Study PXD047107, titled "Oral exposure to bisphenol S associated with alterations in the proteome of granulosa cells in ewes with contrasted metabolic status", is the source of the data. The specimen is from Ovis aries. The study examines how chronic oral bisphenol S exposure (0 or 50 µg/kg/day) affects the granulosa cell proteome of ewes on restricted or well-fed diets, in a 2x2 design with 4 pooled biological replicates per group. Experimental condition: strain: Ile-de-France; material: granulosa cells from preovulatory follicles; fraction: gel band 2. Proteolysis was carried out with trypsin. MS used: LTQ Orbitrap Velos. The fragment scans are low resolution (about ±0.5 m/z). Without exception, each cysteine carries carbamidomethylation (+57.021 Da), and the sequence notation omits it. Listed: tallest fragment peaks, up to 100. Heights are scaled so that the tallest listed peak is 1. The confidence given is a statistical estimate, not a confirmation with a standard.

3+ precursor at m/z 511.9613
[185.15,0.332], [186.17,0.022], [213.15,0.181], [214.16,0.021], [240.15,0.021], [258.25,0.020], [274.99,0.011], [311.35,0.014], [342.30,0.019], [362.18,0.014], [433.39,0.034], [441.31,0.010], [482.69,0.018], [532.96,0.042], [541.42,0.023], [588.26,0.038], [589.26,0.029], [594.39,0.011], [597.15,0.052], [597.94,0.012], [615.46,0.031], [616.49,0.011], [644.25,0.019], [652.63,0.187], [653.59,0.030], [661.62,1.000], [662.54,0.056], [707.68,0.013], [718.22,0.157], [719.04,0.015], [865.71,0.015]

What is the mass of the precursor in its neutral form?
It comes to 1532.862 Da, via (m/z − 1.00728) × 3.

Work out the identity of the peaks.
m/z 185.15: a_2
m/z 213.15: b_2
m/z 258.25: y_2-NH3
m/z 342.30: b_3
m/z 433.39: y_7++
m/z 532.96: y_9++
m/z 541.42: b_5
m/z 597.15: y_10++
m/z 615.46: y_5
m/z 616.49: y_5 M+1
m/z 652.63: y_11-H2O++
m/z 661.62: y_11++
m/z 718.22: y_12++

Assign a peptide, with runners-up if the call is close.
{"VIEQAQHINLLQK": "very strong"}

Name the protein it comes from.
Fibrinogen alpha chain (JEQ12_007053, A0A835ZZ97), residues 174 to 186; it is shared, with other genes numbering 1.